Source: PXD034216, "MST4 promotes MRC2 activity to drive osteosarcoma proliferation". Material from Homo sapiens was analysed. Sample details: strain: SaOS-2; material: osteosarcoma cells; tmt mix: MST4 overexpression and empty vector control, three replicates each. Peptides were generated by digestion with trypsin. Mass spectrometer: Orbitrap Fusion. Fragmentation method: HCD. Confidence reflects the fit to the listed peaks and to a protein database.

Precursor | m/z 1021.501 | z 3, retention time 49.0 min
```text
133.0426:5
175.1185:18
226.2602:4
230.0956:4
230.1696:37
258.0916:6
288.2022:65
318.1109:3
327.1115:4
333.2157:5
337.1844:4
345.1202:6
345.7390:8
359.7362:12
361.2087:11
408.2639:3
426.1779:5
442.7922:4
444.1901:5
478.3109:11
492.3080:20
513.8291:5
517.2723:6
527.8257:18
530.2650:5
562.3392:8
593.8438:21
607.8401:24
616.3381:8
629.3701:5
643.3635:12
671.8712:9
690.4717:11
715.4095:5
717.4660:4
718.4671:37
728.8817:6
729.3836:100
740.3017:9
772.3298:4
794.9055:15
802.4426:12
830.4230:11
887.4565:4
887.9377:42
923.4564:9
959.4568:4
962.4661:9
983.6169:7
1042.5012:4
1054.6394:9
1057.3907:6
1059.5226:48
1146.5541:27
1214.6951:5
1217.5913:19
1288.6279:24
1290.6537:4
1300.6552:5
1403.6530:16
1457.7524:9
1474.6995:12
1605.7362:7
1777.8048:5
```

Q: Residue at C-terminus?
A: Arginine [R].

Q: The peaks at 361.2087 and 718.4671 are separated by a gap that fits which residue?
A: A difference of 357.2584 is observed; it matches lysine (K) with a TMT 6/10/11-plex tag, residue mass 357.2579.

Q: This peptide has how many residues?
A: Length: 25 residues.

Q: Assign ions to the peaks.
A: 175.1185 (y1); 288.2022 (y2); 517.2723 (y4); 616.3381 (y5); 715.4095 (y6); 802.4426 (y7); 962.4661 (y8); 1059.5226 (y9); 530.2650 (y9^2); 1146.5541 (y10); 1217.5913 (y11); 1288.6279 (y12); 1403.6530 (y13); 1474.6995 (y14); 1605.7362 (y15); 361.2087 (b1); 718.4671 (b2); 359.7362 (b2^2); 408.2639 (b3^2); 983.6169 (b5); 492.3080 (b5^2); 1054.6394 (b6); 527.8257 (b6^2); 607.8401 (b7^2); 643.3635 (b8^2); 671.8712 (b9^2); 1457.7524 (b10); 729.3836 (b10^2); 794.9055 (b11^2); 830.4230 (b12^2); 887.9377 (b13^2); 923.4564 (b14^2); 1042.5012 (y9-17); 333.2157 (a1); 690.4717 (a2); 230.0956 (int PC(cam)-28); 258.0916 (int PC(cam)); 318.1109 (int DMA); 327.1115 (int SPC(cam)-18); 337.1844 (int PPAA); 345.1202 (int SPC(cam)); 444.1901 (int PC(cam)SV); 133.0426 (imm. C(cam)); 230.1696 (cleaved tag)

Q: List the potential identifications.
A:
1. (tmt)-MK(tmt)PPAAC(cam)AGDMADAASPC(cam)SVVNDLR (99%)

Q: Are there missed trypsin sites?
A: Zero missed sites.

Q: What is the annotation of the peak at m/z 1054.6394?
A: For m/z 1054.6394, the assignment is b6: the first 6 residues (MKPPAA), charge 1+.

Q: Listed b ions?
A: b1, b2, b3, b5, b6, b7, b8, b9, b10, b11, b12, b13 and b14.